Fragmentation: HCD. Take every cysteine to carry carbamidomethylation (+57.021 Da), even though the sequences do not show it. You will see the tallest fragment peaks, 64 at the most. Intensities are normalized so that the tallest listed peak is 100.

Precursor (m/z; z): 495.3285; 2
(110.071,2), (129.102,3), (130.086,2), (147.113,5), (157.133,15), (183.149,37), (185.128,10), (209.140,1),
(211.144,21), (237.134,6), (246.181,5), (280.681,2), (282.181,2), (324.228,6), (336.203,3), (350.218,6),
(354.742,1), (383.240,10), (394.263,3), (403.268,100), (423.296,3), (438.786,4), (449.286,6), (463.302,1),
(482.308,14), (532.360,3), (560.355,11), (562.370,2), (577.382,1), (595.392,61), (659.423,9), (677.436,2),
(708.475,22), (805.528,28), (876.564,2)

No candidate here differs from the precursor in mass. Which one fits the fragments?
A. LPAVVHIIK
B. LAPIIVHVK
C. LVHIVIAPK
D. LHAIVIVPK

B = LAPIIVHVK. In terms of matched b and y ions, the counts are 7 for A, 13 for B, 6 for C and 3 for D.

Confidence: near certain, 99%
Fragment matches: imm. H 110.071, y1-H2O 129.102, y1-NH3 130.086, y1 147.113, a2 157.133, internal-PI-CO 183.149, b2 185.128, internal-VH-CO 209.140, internal-PI 211.144, internal-VH 237.134, y2 246.181, b3 282.181, internal-PII 324.228, internal-VHV 336.203, internal-IVH 350.218, y6++ 354.742, y3 383.240, y7++ 403.268, internal-PIIV 423.296, y8++ 438.786, internal-IVHV 449.286, internal-IIVH 463.302, y4 482.308, internal-PIIVH 560.355, y5 595.392, internal-PIIVHV 659.423, y6 708.475, y7 805.528, y8 876.564